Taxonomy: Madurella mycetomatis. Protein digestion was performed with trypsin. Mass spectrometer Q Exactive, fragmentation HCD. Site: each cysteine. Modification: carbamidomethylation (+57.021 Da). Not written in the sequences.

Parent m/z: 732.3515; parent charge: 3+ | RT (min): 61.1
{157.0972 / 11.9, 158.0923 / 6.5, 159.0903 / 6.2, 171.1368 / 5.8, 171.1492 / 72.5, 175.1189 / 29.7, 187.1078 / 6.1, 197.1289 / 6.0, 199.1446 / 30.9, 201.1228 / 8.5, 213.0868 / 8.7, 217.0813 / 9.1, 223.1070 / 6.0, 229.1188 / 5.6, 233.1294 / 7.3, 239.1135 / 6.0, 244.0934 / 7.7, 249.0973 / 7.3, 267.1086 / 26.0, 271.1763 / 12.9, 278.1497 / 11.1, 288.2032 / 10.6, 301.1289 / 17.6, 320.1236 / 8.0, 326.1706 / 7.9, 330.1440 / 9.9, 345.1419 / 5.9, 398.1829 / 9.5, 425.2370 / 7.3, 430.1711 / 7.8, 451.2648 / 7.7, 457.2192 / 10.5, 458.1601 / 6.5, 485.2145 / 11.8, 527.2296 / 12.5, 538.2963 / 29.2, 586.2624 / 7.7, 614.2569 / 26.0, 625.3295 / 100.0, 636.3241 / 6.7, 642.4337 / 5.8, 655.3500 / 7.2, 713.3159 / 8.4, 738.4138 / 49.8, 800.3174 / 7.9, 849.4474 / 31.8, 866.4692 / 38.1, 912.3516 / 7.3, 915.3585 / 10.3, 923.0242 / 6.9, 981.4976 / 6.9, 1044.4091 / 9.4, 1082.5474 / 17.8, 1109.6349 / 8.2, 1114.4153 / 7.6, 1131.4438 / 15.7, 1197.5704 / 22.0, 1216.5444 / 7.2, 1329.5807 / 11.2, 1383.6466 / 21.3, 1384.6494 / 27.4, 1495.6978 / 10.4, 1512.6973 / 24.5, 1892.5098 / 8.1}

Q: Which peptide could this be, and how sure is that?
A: VVSPYHEWDTDQLSSYLR
How sure: secure

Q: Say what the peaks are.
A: 175.1189 is y(1); 288.2032 is y(2); 451.2648 is y(3); 538.2963 is y(4); 625.3295 is y(5); 738.4138 is y(6); 866.4692 is y(7); 981.4976 is y(8); 1082.5474 is y(9); 1197.5704 is y(10); 1383.6466 is y(11); 1512.6973 is y(12); 199.1446 is b(2); 1329.5807 is b(11); 158.0923 is y(1)-NH3; 271.1763 is y(2)-NH3; 849.4474 is y(7)-NH3; 171.1492 is a(2); 187.1078 is VS internal; 201.1228 is LS internal; 217.0813 is DT internal; 239.1135 is HE-CO internal; 244.0934 is DQ internal; 249.0973 is HE-H2O internal; 267.1086 is HE internal; 301.1289 is YH internal; 345.1419 is TDQ internal; 398.1829 is PYH internal; 430.1711 is YHE internal; 485.2145 is SPYH internal; 159.0903 is immonium W; 1384.6494 is y(11) 13C

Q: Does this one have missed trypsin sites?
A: No.